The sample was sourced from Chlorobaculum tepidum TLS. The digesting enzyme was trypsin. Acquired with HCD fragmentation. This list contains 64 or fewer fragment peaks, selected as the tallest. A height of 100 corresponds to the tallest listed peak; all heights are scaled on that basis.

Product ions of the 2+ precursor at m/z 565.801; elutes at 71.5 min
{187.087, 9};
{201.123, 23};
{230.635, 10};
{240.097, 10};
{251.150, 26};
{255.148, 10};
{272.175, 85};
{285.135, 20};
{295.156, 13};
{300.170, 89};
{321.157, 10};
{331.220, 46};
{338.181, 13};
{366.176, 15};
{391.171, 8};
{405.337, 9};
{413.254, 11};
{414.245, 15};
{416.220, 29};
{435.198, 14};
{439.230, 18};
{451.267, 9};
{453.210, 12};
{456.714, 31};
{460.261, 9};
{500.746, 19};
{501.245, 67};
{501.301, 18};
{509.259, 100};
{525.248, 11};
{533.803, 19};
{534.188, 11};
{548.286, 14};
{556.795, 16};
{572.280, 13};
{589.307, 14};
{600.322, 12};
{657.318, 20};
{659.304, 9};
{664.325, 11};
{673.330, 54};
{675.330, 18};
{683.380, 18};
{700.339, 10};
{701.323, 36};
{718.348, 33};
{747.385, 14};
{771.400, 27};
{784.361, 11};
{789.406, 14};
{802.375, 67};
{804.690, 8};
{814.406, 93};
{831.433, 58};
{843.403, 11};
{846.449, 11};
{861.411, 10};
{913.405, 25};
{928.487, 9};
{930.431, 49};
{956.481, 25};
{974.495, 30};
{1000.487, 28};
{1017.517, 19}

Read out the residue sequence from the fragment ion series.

The precursor, m/z 565.801 with charge state 2+, has neutral mass 1129.587 Da.

We read the y series from the C-terminus, starting from water plus a proton (19.018):
y2 331.220: +312.202 = a mass that would fit R + R
y3 460.261: +129.041 = E
y4 589.307: +129.046 = E
y5 718.348: +129.041 = E
y6 831.433: +113.085 = L/I
y7 1017.517: +186.084 = W
Delta mass, final y ion to intact peptide (MH+): 113.08 = L/I

The b-ion series, read from the N-terminus, with a start of 1.007 (one proton):
b2 300.170: +299.163 = perhaps L/I + W (order unknown)
b3 413.254: +113.084 = L/I
b ion 956.481: +543.227 = residues not identified by this step
Spacing between the final b ion and MH+ minus water: 156.10 = R

The complement of y 331.220 lies 156.10 from b 956.481: R

Matched to IWIEEERR, 1129.588 Da calc. The masses do not tell L from I, so that choice is not read from the ladders.

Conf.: firm, 99%
Marked peaks: a2 (272.175), y4++ (295.156), b2 (300.170), y2 (331.220), b3 (413.254), y6++ (416.220), y3 (460.261), y7-NH3++ (500.746), y7++ (509.259), precursor-H2O++ (556.795), y4-NH3 (572.280), y4 (589.307), y5-H2O (700.339), y5-NH3 (701.323), y5 (718.348), y6-NH3 (814.406), y6 (831.433), a7 (928.487), b7 (956.481), y7-NH3 (1000.487), y7 (1017.517)
Another precursor seems to contribute: SLQEYATYR, 2+, precursor 565.78. Ions: b2 (201.123), y2 (338.181), y3 (439.230), y5 (673.330), y6 (802.375), y7 (930.431)